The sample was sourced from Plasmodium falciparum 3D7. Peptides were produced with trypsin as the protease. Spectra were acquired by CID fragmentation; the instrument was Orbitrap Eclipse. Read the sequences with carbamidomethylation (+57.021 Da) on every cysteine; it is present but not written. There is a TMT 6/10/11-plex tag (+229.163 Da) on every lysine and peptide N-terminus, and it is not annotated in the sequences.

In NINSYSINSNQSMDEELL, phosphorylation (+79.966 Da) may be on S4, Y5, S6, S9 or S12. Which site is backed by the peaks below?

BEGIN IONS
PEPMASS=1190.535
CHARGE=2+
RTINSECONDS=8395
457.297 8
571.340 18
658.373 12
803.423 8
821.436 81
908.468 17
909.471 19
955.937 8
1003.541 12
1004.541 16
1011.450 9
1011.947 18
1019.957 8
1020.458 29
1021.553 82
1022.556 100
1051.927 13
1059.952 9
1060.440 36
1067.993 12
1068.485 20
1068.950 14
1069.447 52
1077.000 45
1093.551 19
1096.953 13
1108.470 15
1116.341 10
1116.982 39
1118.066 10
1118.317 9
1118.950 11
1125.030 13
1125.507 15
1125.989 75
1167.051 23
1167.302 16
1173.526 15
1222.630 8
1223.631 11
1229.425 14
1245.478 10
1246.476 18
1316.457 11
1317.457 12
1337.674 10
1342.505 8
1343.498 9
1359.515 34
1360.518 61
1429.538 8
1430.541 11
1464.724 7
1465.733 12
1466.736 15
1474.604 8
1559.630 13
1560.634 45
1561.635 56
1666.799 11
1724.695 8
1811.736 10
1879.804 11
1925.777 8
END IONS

Fits S12, not S9: b9 at 1222.630 and b11 at 1464.724. The signal assigned to b6 at 908.468, b7 at 1021.553 and y11 at 1359.515 is compatible with S12 and not with S6. b5 at 821.436, b7 at 1021.553 and y11 at 1359.515 will fit S12 but will not fit Y5. The modified site is S12, giving NINSYSINSNQS[Phospho]MDEELL.

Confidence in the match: 98%
Peak labels:
m/z 1245.478: y10
m/z 1359.515: y11 +N
m/z 1559.630: y13 +SI
m/z 457.297: b2 +NI
m/z 571.340: b3 +N
m/z 658.373: b4 +S
m/z 821.436: b5 +Y
m/z 908.468: b6 +S
m/z 1021.553: b7 +I
m/z 1222.630: b9 +NS
m/z 1464.724: b11 +NQ
m/z 803.423: b5-H2O
m/z 1003.541: b7-H2O
m/z 909.471: b6 iso1
m/z 1022.556: b7 iso1
m/z 1223.631: b9 iso1
m/z 1465.733: b11 iso1
m/z 1466.736: b11 iso2